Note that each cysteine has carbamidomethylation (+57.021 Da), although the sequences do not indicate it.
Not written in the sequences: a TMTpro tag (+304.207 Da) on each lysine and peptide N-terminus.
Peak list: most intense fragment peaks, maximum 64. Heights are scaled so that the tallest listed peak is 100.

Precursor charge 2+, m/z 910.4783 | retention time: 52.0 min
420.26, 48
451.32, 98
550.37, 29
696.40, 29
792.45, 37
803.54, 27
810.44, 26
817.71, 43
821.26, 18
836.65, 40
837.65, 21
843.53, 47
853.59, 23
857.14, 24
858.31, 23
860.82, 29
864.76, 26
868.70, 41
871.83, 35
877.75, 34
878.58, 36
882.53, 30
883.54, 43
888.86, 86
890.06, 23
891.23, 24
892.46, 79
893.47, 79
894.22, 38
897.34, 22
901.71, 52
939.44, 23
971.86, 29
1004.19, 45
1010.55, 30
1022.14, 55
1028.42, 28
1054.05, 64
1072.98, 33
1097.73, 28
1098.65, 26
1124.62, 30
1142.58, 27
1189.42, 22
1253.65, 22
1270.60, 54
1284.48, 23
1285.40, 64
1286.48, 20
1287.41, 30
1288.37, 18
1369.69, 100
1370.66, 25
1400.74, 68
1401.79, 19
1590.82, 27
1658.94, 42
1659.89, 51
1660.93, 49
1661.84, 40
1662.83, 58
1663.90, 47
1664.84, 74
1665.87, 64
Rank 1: DFENSMNQVK
Conf.: firm, 99%
Other possibilities: none close
Modified residues: only the fixed ones
Calculated mass: 1818.9431 Da
Mass error: -0.6 ppm
Explained intensity: 29%
Backbone bonds with an ion: 9 of 9
From protein: Enoyl-CoA delta isomerase 2 (ECI2, O75521)
Location: 42-51
Species: Homo sapiens
Neutral mass: 1818.942 Da
Order not shown by the fragments: none
Peak assignments: 1369.69 b9, 451.32 y1, 1400.74 y9, 1270.60 b8, 901.71 prec-H2O++, 420.26 b1, 792.45 y4 or b4-H2O, 1010.55 y6, 1124.62 y7, 550.37 y2, 696.40 b3, 1028.42 b6, 1142.58 b7, 810.44 b4, 1370.66 b9 13C, 1253.65 y8, 897.34 b5, 1401.79 y9 13C

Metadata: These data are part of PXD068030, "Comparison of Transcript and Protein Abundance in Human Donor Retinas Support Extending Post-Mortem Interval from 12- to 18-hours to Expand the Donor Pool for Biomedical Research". The sample was obtained from Homo sapiens. Recorded for this sample: material: retina (macular punch inferior to fovea); mixed in multiplex: post-mortem interval 12 h and 18 h, 7 donors; fraction: high pH fraction 26% acetonitrile. Digestion protease: trypsin. Tandem mass spectra were obtained on Orbitrap Eclipse by means of CID fragmentation. MS2 resolution: low (0.5 m/z tolerance).